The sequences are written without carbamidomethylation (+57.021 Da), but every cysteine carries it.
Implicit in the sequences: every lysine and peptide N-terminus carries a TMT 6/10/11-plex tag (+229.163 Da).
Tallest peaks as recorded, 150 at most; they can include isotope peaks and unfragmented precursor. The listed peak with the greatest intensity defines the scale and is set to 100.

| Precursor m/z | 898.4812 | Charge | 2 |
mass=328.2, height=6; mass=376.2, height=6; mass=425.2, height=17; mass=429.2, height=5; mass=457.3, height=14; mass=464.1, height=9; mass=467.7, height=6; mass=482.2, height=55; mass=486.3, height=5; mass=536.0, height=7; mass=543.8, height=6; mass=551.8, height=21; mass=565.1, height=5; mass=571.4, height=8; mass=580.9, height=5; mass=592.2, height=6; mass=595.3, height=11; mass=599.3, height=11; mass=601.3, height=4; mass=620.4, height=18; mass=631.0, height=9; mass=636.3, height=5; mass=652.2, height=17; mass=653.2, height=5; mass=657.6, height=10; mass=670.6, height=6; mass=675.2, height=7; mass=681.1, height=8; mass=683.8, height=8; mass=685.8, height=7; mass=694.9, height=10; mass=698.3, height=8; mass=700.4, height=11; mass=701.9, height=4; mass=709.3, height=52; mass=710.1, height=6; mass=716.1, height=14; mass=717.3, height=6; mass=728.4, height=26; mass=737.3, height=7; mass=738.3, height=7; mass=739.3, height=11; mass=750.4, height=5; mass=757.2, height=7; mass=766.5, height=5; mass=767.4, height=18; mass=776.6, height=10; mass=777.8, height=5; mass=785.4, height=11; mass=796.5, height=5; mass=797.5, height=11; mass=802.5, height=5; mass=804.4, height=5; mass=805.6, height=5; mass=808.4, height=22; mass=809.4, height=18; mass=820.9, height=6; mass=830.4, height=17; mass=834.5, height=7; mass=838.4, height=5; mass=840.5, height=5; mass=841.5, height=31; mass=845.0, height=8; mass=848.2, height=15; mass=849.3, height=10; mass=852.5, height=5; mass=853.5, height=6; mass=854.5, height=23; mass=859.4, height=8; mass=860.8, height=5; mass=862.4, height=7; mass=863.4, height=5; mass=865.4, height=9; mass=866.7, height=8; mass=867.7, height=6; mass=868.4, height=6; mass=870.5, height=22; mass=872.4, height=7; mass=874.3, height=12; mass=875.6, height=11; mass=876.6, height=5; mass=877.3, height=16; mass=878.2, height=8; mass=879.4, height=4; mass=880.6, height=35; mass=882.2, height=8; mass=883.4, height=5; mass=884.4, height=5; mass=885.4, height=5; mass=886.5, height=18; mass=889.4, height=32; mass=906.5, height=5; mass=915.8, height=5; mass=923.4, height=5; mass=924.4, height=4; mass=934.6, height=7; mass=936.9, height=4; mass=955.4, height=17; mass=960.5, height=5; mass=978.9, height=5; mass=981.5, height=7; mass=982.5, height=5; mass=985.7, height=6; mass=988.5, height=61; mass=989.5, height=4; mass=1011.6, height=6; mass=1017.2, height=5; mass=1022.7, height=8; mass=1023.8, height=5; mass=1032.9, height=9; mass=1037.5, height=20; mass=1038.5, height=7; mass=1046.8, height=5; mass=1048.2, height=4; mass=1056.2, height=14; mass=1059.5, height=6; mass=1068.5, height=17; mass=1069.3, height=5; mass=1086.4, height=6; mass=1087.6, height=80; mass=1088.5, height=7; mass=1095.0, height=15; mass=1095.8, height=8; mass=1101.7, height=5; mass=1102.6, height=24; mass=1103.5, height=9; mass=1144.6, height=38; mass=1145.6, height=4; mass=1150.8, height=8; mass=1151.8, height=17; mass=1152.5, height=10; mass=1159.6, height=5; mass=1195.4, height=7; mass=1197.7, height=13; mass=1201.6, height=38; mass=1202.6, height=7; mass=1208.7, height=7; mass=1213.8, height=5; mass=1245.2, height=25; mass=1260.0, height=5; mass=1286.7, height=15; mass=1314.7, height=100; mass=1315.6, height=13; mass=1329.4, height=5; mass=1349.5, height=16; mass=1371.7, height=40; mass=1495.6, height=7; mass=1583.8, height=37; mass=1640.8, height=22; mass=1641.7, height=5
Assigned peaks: y3 +DGH (328.2) | y4 +P (425.2) | y5 +G (482.2) | y6 +I (595.3) | y7 +G (652.2) | y8 +G (709.3) | y9 +V (808.4) | y10 +F (955.4) | y11 +L (1068.5) | y16 (1495.6) | b3 +AAG (429.2) | b4 +G (486.3) | b5 +I (599.3) | b6 +E (728.4) | b7 +L (841.5) | b8 +F (988.5) | b9 +V (1087.6) | b10 +G (1144.6) | b11 +G (1201.6) | b12 +I (1314.7) | b13 +G (1371.7) | b15 +PD (1583.8) | b16 +G (1640.8) | y5-H2O (464.1) | a5 (571.4) | a6 (700.4) | a8 (960.5) | a12 (1286.7) | precursor-H2O++ (889.4) | y7 isotope (653.2) | y8 isotope (710.1) | b8 isotope (989.5) | y11 isotope (1069.3) | b9 isotope (1088.5) | b10 isotope (1145.6) | b11 isotope (1202.6) | b12 isotope (1315.6) | b16 isotope (1641.7)
Peptide: AAGGIELFVGGIGPDGH 0.99
Modifications: only the fixed ones | Chemical formula: C78[13C]4H127N20[15N]O24 | Theoretical neutral mass: 1794.9467 Da | Matched intensity: 46% | Bonds covered: 15 of 16 | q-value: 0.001 | Source protein: Glucosamine-6-phosphate deaminase 1 (GNPDA1, P46926) | Measured neutral mass: 1794.948 Da | Cleavage: one end was not made by the enzyme | Order not shown by the fragments: A2-G3

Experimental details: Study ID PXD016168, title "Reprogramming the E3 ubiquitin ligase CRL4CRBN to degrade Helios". Biological source: Homo sapiens. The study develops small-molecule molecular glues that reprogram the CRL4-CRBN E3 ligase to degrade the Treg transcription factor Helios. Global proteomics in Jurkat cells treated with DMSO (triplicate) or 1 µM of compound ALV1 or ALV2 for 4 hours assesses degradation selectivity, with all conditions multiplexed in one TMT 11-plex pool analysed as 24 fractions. Recorded for this sample: run type: fraction series; strain: Jurkat; material: cells; health: T-cell acute lymphoblastic leukemia cell line; time: 4 hours; tmt channels: vehicle (DMSO) x3, ALV1 1 µM, ALV2 1 µM; fraction: 3. The peptides result from digestion with trypsin. The instrument in this experiment was Orbitrap Fusion Lumos; ions were fragmented by CID. Fragment m/z values are accurate only to about 0.5.